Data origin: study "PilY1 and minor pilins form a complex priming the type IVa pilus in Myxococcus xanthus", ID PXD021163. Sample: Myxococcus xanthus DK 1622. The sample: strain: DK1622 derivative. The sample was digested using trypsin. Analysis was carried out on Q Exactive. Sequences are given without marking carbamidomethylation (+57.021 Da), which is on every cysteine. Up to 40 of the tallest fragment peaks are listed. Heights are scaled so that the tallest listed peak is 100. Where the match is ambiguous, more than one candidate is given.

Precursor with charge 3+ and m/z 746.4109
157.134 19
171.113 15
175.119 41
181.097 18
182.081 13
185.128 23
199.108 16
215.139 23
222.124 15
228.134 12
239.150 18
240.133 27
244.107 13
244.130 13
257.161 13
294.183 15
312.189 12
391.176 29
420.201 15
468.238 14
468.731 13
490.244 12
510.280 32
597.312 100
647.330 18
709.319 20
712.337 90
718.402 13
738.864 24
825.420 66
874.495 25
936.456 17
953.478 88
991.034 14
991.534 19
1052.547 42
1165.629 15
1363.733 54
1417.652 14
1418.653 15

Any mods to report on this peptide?
No, none to report.

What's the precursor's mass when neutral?
Subtract 1.00728 from the m/z and multiply the result by 3: 2236.211 Da.

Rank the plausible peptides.
KQGWFVKPTLVQLDSPTHR
How sure: firm

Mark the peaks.
171.113: internal PT-28
175.119: y1
181.097: internal PT-18
199.108: internal PT
215.139: internal TL
228.134: internal VQ
239.150: b2-18
240.133: b2-17
244.107: internal GW
257.161: b2
294.183: internal PTL-18
312.189: internal PTL
391.176: internal GWF
468.238: y8-18^2+
468.731: y8-17^2+
490.244: internal GWFV
510.280: y4
597.312: y5
647.330: b5
712.337: y6
825.420: y7
874.495: b7
936.456: y8-17
953.478: y8
991.034: y17^2+
991.534: y17^2+ isotope
1052.547: y9
1165.629: y10
1363.733: y12

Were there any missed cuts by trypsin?
Yes, 1; the enzyme did not cut after K1.